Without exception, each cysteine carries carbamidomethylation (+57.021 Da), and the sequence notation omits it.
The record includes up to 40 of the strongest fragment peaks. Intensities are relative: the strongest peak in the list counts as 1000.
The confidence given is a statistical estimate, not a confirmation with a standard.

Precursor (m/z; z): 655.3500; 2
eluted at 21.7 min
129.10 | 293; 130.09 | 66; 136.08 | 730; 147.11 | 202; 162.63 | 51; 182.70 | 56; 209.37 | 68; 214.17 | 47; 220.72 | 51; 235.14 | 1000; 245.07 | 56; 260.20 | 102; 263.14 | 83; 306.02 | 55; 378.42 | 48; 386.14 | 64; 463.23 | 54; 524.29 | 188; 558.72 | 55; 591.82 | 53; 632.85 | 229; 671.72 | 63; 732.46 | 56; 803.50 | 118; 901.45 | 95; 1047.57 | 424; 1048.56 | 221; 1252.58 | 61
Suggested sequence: YVDEASKKEIK (good)
Formula: C58H96N14O20
Calculated mass: 1308.6925 Da
Explained intensity: 71%
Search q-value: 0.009
Measured neutral mass: 1308.685 Da
Order not fixed by the main ion series: Y1-V2, D3-E4, S6-E9
Fragment ions:
129.10 | 293 (y1-H2O+); 130.09 | 66 (y1-NH3+); 136.08 | 730 (Y immonium); 147.11 | 202 (y1+); 162.63 | 51 (unassigned); 182.70 | 56 (unassigned); 209.37 | 68 (unassigned); 214.17 | 47 (unassigned); 220.72 | 51 (unassigned); 235.14 | 1000 (a2+); 245.07 | 56 (unassigned); 260.20 | 102 (y2+); 263.14 | 83 (b2+); 306.02 | 55 (unassigned); 378.42 | 48 (unassigned); 386.14 | 64 (unassigned); 463.23 | 54 (unassigned); 524.29 | 188 (y9++); 558.72 | 55 (unassigned); 591.82 | 53 (unassigned); 632.85 | 229 (unassigned); 671.72 | 63 (unassigned); 732.46 | 56 (y6+); 803.50 | 118 (y7+); 901.45 | 95 (unassigned); 1047.57 | 424 (y9+); 1048.56 | 221 (unassigned); 1252.58 | 61 (unassigned)

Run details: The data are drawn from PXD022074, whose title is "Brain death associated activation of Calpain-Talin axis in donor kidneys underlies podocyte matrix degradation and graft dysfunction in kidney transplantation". Derived from Homo sapiens. Sample details: run type: fraction series; material: kidney cortex biopsy, pooled; fraction: gel slice 22. Peptides were generated by digestion with trypsin. The measurements were made on Q Exactive HF.